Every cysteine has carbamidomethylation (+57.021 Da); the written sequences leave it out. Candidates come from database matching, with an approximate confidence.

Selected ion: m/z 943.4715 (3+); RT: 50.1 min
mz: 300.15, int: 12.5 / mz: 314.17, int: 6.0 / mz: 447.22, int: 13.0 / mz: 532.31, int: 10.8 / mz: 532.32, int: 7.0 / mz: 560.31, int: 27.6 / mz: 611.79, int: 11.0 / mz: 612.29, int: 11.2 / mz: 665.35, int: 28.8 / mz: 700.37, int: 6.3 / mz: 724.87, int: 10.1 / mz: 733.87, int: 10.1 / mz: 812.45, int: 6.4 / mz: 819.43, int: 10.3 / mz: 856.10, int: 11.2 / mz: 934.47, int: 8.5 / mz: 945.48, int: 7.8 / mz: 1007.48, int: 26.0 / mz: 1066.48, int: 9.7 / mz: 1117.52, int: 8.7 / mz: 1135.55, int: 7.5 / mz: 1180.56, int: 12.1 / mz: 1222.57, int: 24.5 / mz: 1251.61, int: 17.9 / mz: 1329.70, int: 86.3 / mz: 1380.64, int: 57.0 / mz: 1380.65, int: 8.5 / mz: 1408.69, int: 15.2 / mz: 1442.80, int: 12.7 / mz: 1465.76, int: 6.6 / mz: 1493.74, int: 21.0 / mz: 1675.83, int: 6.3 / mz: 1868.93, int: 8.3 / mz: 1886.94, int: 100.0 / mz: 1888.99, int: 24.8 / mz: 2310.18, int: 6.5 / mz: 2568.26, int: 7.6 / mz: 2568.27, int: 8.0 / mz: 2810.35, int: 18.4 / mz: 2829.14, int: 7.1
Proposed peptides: {"FDQQYKQEIAELISQGMSEEQAKK": 0.90}
Chemical formula: C122H194N32O43S
Theoretical neutral mass: 2827.3698 Da
Precursor neutral mass: 2827.393 Da
Order taken from the database: F1-D2, Y5-I9, G16-M17, S18-K24
Marked peaks: 314.17 is internal EIA, 611.79 is y11^2, 612.29 is y11^2 M+1, 724.87 is y13^2, 819.43 is y7, 856.10 is y22^3, 1007.48 is y9, 1117.52 is y10-H2O, 1135.55 is y10, 1180.56 is b9, 1222.57 is y11, 1251.61 is b10, 1380.64 is b11, 1493.74 is b12, 1675.83 is b14-H2O, 2310.18 is y20

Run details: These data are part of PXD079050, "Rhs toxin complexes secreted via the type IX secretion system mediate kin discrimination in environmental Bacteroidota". The sample was taken from Chryseobacterium nematophagum. Conditions of this sample: material: culture supernatant (secreted proteins); time: overnight culture; extract: TCA precipitation. Protein cleavage by trypsin. Note that the instrument was timsTOF HT.